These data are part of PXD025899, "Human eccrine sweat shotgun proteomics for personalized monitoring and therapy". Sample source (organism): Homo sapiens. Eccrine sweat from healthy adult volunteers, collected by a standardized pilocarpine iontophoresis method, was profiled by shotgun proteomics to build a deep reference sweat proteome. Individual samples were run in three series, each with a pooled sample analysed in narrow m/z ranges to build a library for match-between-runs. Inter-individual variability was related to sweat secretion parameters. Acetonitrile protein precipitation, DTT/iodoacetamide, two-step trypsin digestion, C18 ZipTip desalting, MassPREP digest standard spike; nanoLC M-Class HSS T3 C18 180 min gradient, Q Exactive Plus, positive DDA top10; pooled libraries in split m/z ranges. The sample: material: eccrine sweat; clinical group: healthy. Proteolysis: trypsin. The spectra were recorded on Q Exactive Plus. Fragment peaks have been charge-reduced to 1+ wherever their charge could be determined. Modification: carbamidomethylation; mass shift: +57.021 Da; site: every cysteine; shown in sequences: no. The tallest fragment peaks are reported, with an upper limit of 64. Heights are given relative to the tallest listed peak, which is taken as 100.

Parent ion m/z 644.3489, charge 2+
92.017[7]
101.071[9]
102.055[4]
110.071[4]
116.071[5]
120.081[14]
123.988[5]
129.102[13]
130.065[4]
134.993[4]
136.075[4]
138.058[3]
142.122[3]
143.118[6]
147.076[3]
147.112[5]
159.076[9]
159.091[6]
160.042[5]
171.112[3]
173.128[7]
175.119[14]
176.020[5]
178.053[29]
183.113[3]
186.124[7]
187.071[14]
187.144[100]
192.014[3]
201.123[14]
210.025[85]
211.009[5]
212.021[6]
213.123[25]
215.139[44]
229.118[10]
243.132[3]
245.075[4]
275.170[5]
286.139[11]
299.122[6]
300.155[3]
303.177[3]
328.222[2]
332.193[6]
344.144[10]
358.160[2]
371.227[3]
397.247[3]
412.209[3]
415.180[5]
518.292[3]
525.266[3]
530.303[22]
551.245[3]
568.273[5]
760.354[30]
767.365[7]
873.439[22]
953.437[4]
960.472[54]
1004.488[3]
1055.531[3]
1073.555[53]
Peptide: TILSIDDNLQR, 99%
Molecular formula: C54H94N16O20; Calculated mass: 1286.6830 Da; Error: +0.2 ppm; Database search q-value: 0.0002; From protein: Desmoglein-1 (DSG1, Q02413); Position in protein: 463-473; Organism: Homo sapiens; Neutral mass: 1286.683 Da; Cleavage: one end was not made by the enzyme; Order not fixed by the main ion series: T1-I2, N8-L9
Peak labels: 187.144 = a2; 960.472 = y8; 1073.555 = y9; 215.139 = b2; 760.354 = y6; 530.303 = y4; 873.439 = y7; 201.123 = LS internal; 175.119 = y1; 344.144 = IDD internal; 229.118 = ID internal; 101.071 = immonium Q; 173.128 = LS-CO internal; 397.247 = b4-H2O; 183.113 = LS-H2O internal; 303.177 = y2; 328.222 = b3